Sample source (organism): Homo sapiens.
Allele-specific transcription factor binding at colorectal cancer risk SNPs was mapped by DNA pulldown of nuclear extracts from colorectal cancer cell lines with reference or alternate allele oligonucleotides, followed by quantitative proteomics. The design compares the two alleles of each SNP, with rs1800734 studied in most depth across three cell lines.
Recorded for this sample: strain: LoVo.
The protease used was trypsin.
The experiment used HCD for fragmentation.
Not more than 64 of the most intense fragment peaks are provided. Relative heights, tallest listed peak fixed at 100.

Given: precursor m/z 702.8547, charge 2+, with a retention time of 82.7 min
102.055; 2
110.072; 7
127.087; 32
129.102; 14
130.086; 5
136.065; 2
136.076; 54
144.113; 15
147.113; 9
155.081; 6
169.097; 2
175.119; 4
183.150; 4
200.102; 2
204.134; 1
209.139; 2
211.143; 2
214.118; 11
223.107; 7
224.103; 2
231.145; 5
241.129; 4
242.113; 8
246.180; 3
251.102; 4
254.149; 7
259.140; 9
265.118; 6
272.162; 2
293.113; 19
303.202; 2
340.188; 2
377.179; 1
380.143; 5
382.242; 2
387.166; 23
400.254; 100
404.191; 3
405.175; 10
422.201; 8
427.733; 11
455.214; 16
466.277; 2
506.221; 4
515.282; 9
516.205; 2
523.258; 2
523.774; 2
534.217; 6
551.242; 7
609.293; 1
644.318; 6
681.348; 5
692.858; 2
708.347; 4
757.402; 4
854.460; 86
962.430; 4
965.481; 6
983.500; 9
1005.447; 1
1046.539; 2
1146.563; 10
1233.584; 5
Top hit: [Carbamyl]-KSYEPLEDPGVK (0.99)
Modified residues: carbamylation on the N-terminus
Elemental formula: C62H97N15O22
From protein: Transaldolase (TALDO1, P37837)
Measured neutral mass: 1403.695 Da
Residues whose order the peaks leave open: none
Ions assigned:
102.055; 2 <imm. E>
110.072; 7 <?>
127.087; 32 <internal PG-CO>
129.102; 14 <y1-H2O>
130.086; 5 <y1-NH3>
136.065; 2 <?>
136.076; 54 <imm. Y>
144.113; 15 <a1>
147.113; 9 <y1>
155.081; 6 <internal PG>
169.097; 2 <?>
175.119; 4 <?>
183.150; 4 <internal PL-CO>
200.102; 2 <?>
204.134; 1 <?>
209.139; 2 <?>
211.143; 2 <internal PL>
214.118; 11 <?>
223.107; 7 <internal SY-CO>
224.103; 2 <?>
231.145; 5 <a2>
241.129; 4 <b2-H2O>
242.113; 8 <b2-NH3>
246.180; 3 <y2>
251.102; 4 <internal SY>
254.149; 7 <internal PGV>
259.140; 9 <b2>
265.118; 6 <internal YE-CO>
272.162; 2 <?>
293.113; 19 <internal YE>
303.202; 2 <y3>
340.188; 2 <internal EPL>
377.179; 1 <?>
380.143; 5 <internal SYE>
382.242; 2 <y4-H2O>
387.166; 23 <?>
400.254; 100 <y4>
404.191; 3 <b3-H2O>
405.175; 10 <b3-NH3>
422.201; 8 <b3>
427.733; 11 <y8^2>
455.214; 16 <internal PLED>
466.277; 2 <?>
506.221; 4 <?>
515.282; 9 <y5>
516.205; 2 <?>
523.258; 2 <?>
523.774; 2 <?>
534.217; 6 <b4-NH3>
551.242; 7 <b4>
609.293; 1 <?>
644.318; 6 <y6>
681.348; 5 <?>
692.858; 2 <?>
708.347; 4 <?>
757.402; 4 <y7>
854.460; 86 <y8>
962.430; 4 <?>
965.481; 6 <y9-H2O>
983.500; 9 <y9>
1005.447; 1 <b8>
1046.539; 2 <?>
1146.563; 10 <y10>
1233.584; 5 <y11>